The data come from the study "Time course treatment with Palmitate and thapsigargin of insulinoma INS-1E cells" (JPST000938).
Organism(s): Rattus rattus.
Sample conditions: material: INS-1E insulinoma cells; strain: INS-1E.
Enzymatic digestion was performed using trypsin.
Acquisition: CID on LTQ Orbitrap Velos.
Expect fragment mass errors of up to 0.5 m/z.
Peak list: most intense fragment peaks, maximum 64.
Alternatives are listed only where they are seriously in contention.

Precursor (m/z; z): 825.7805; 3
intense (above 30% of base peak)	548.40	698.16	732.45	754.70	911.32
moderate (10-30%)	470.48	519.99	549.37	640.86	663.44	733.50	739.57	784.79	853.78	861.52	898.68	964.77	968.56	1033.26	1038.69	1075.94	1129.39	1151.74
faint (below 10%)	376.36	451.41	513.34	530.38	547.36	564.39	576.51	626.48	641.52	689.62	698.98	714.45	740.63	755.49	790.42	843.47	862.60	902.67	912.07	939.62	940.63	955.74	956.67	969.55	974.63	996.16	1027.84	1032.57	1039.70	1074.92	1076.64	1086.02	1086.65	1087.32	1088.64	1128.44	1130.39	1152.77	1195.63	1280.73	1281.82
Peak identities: no assignments
Shortlist: no reliable match